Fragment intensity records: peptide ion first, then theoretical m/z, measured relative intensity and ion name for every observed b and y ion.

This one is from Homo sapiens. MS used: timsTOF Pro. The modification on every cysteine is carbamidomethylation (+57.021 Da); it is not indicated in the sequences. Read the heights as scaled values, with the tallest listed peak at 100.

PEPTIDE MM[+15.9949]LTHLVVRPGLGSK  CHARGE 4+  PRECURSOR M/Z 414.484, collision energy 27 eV
234.145 98 y2
392.167 68 b3
407.251 100 y8++
456.785 86 y9++
461.272 74 y5
493.215 56 b4
513.327 71 y10++
558.325 46 y6
581.856 90 y11++
714.426 11 y7
813.494 46 y8
912.562 41 y9
1025.647 79 y10

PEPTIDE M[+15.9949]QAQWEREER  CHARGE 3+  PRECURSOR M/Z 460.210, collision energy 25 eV
304.162 41 y2
347.138 48 b3
359.678 100 y5++
433.204 41 y3
452.717 41 y6++
516.747 39 y7++
552.265 53 y8++
616.294 45 y9++

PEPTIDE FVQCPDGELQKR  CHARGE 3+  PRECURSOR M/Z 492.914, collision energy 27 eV
337.203 71 y5++
365.714 58 y6++
423.227 100 y7++
431.272 40 y3
471.754 49 y8++
535.233 48 b4
544.357 31 y4
551.769 35 y9++
665.333 69 y11++
673.399 54 y5
730.421 48 y6
845.448 26 y7
942.500 88 y8

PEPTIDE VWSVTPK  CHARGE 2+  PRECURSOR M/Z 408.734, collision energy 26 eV
244.166 65 y2
286.155 82 b2
345.213 56 y3
472.255 17 b4
531.314 100 y5